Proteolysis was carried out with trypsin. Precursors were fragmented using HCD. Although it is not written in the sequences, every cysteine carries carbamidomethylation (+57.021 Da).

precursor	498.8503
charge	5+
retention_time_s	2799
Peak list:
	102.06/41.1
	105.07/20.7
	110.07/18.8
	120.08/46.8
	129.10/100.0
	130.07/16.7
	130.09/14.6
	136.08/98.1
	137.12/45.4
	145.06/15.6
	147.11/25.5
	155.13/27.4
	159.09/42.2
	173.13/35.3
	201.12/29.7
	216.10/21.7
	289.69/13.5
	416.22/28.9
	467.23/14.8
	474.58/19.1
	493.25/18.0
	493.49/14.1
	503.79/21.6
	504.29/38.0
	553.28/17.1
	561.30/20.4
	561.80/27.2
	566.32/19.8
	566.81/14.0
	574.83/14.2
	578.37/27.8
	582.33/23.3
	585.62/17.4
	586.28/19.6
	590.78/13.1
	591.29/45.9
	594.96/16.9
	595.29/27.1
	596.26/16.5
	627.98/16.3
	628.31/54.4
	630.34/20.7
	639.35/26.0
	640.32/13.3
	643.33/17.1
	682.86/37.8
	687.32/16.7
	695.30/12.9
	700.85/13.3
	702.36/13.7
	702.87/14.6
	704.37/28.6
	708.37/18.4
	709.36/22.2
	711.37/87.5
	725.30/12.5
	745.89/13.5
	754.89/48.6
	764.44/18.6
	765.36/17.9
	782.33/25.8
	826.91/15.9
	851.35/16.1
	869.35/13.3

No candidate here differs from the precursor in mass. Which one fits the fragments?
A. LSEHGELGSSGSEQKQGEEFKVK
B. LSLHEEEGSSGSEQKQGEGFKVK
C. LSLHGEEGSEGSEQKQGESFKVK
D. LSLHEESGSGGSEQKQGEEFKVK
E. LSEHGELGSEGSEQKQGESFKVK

It is B, LSLHEEEGSSGSEQKQGEGFKVK. Matches among the b and y ions: 3 for A, 11 for B, 2 for C, 3 for D and 3 for E.

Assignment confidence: very high
Ion assignments: imm. E (102.06), imm. H (110.07), imm. F (120.08), y(1)-H2O (129.10), y(1)-NH3 (130.09), y(1) (147.11), a(2) (173.13), b(2) (201.12), y(5)++ (289.69), internal-SLHE (467.23), y(13)+++ (474.58), y(10)-NH3++ (566.32), y(10)++ (574.83), y(5) (578.37), y(11)-H2O++ (630.34), y(11)++ (639.35), y(12)++ (682.86), y(13)-NH3++ (702.87), y(13)++ (711.37), y(14)-H2O++ (745.89), y(14)++ (754.89), y(16)++ (826.91)